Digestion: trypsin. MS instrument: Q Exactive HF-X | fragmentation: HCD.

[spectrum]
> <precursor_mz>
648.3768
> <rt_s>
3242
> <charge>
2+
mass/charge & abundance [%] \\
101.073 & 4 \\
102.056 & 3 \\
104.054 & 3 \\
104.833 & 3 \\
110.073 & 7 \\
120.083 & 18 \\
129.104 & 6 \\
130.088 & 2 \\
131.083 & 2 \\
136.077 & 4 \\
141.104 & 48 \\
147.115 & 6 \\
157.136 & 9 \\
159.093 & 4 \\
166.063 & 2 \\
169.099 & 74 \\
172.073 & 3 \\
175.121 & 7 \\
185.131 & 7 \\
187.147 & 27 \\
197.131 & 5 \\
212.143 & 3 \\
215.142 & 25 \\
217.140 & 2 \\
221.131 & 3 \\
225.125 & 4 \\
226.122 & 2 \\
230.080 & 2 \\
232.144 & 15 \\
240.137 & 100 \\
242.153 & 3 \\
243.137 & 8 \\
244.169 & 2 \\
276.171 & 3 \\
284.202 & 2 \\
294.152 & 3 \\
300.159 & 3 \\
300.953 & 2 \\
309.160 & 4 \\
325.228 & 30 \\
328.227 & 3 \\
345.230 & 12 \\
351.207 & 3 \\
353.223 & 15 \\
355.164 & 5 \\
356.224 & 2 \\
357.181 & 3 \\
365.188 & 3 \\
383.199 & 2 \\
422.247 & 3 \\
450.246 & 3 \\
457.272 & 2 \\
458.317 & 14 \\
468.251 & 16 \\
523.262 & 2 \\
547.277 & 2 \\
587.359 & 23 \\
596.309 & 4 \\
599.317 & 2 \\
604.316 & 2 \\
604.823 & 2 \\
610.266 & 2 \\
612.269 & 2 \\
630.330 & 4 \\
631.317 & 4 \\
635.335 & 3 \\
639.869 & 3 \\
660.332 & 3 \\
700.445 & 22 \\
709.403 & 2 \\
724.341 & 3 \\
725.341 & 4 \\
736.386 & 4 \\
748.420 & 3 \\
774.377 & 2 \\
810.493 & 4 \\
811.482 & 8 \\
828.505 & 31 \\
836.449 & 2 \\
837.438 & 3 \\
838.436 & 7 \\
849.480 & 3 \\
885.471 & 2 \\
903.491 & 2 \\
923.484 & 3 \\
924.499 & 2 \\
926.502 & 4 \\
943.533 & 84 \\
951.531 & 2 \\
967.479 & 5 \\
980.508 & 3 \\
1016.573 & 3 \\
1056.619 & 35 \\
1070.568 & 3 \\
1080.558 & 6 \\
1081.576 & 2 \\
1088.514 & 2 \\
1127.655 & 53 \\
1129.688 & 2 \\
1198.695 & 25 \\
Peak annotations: 240.137 (b3), 943.533 (y8), 169.099 (b2), 1127.655 (y10), 141.104 (a2), 1056.619 (y9), 828.505 (y7), 325.228 (a4), 215.142 (int LE-28), 1198.695 (y11), 587.359 (y5), 700.445 (y6), 468.251 (b5), 232.144 (y2), 353.223 (b4), 458.317 (y4), 345.230 (y3), 157.136 (int AI-28), 243.137 (int LE), 811.482 (y7-17), 838.436 (b8), 175.121 (y1), 185.131 (int AI), 596.309 (b6), 101.073 (immonium Q), 810.493 (y7-18), 225.125 (int LE-18), 926.502 (y8-17), 357.181 (int IDQ), 212.143 (a3), 300.159 (int AID), 102.056 (immonium E), 639.869 (parent-17^2+), 242.153 (int QL), 450.246 (b5-18), 284.202 (int ILG), 709.403 (b7), 356.224 (int LEI), 951.531 (b9)
Top candidate: PAAIDQLEILGR 0.99
Modifications: none | Mass error: +11.2 ppm | Backbone bonds with an ion: 11 of 11 | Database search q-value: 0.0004 | Precursor neutral mass: 1294.739 Da